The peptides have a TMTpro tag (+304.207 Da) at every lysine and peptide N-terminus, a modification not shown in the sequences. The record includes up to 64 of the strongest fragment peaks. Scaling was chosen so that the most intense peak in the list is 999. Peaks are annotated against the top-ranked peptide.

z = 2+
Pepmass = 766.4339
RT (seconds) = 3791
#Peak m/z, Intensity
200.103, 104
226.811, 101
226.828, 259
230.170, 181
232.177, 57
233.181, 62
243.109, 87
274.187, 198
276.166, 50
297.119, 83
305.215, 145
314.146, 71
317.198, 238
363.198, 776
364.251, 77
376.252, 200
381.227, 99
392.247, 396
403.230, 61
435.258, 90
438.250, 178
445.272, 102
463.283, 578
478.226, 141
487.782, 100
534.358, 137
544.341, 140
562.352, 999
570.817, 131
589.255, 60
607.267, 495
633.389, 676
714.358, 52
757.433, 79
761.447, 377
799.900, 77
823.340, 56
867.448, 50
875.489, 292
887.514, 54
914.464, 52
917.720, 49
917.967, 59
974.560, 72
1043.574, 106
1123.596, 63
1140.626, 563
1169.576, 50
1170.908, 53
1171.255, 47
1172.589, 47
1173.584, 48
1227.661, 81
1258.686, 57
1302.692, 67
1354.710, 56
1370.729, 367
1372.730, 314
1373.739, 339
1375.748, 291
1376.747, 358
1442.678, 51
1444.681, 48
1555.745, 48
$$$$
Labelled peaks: 274.19 = y2, 305.22 = intact tag, 364.25 = a1, 392.25 = b1, 403.23 = y3, 570.82 = y10^2, 757.43 = precursor-18^2, 887.51 = b6, 1043.57 = y9, 1123.60 = y10-17, 1140.63 = y10, 1258.69 = b9
Top candidate: SPPSLTLEEVR (very high)
Modified residues: only the fixed ones
Formula: C61[13C]7H115N15[15N]2O22
Calculated monoisotopic mass: 1530.8578 Da
Error: -3.0 ppm
Backbone bonds with an ion: 5 of 10
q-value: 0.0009
Protein: Predicted permease YjgP/YjgQ family (Bd2471, Q6MKD0)
Taxon: Bdellovibrio bacteriovorus
Precursor neutral mass: 1530.853 Da
Residues the ladder does not order: P3-T6, L7-E8, V10-R11

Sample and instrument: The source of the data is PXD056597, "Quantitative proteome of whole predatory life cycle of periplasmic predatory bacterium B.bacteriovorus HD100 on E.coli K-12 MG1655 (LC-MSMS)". The material is from Bdellovibrio bacteriovorus HD100. Sample conditions: strain: HD100 and K-12 MG1655; material: cell pellet; genotype: wild type; medium: Ca/HEPES buffer. The peptides result from digestion with trypsin. Spectra from Orbitrap Fusion Lumos.